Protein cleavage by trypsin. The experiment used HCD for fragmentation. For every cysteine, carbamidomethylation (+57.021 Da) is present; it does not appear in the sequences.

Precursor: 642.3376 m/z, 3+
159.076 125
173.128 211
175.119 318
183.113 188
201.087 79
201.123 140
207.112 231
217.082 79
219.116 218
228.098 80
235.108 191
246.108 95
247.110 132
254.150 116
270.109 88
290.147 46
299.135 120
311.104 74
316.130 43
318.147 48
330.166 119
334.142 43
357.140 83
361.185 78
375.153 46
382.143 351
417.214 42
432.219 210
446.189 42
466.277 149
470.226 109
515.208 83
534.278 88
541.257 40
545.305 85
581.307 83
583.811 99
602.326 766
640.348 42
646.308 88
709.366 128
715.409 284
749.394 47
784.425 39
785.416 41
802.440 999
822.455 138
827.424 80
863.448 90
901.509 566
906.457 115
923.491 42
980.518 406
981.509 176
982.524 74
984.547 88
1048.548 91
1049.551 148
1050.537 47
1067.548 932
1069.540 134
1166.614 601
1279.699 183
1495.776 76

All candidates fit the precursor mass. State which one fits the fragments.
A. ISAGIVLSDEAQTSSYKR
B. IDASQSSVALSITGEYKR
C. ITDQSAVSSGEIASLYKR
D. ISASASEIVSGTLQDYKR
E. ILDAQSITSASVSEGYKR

D, ISASASEIVSGTLQDYKR. Count of matched b and y ions: 7 for A, 3 for B, 4 for C, 18 for D and 3 for E.

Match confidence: 99%
Peak identities:
- y9, 1067.548
- y10, 1166.614
- y8, 980.518
- y1, 175.119
- a2, 173.128
- b2-H2O, 183.113
- y11, 1279.699
- y3, 466.277
- y9-H2O, 1049.551
- b2, 201.123
- y6, 822.455
- y5, 709.366
- int(SA), 159.076
- int(SEI), 330.166
- b3-H2O, 254.150
- y17^2, 906.457
- y10^2, 583.811
- int(SAS), 246.108
- y9^2, 534.278
- b7, 646.308
- y4, 581.307
- int(SAS-H2O), 228.098
- y15^2, 827.424
- int(SE), 217.082
- y13, 1495.776
- int(SASE), 375.153
- y11^2, 640.348
- y7, 923.491
Probably co-isolated: AYM(ox)VSLGIAADR/2 at m/z 641.83, with b2 235.108, y2 290.147, y3 361.185, b3 382.143, y4 432.219, y5 545.305, y6 602.326, y7 715.409, y8 802.440, y9 901.509, y10 1048.548